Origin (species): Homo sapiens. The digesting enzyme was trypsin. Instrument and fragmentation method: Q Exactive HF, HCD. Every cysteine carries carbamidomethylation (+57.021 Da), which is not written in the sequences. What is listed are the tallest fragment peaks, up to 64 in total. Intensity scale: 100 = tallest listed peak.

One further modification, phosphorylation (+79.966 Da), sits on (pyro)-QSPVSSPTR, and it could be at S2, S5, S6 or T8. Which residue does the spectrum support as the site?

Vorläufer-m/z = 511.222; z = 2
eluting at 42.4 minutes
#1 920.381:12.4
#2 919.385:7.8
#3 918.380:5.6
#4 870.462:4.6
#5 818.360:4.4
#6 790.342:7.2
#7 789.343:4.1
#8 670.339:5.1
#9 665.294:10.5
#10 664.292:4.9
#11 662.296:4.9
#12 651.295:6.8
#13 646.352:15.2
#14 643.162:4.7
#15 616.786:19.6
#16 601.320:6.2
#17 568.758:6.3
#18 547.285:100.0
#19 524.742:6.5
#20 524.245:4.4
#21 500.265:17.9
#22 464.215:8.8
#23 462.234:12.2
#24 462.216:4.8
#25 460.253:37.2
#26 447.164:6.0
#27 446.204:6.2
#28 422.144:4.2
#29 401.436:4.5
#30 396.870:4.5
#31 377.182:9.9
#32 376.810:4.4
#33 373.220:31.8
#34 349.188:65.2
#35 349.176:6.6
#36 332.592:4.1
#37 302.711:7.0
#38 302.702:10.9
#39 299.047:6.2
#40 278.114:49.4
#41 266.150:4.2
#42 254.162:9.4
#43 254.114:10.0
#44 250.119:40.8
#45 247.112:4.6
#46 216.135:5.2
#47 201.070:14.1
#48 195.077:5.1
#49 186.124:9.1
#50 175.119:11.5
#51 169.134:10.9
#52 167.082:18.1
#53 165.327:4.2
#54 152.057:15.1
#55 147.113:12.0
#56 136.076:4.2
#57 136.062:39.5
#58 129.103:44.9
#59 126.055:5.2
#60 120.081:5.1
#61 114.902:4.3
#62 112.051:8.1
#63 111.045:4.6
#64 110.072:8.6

Site assignment: S2 ((pyro)-QS(ph)PVSSPTR). Take y5 at 547.285 and y6 at 646.352: this evidence fits S2 and not S5. Localization to S2 is in line with y4 at 460.253, y5 at 547.285 and y6 at 646.352; localization to S6 is not. Placement on S2 fits y3 at 373.220, y4 at 460.253 and y5 at 547.285; placement on T8 does not.

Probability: 99%
Peak annotations:
ion	m/z
y5	547.285
b3-H3PO4	278.114
y4	460.253
y3	373.220
y6	646.352
p-H3PO4^2+	462.234
y1	175.119
b4-H3PO4	377.182
b5-H3PO4	464.215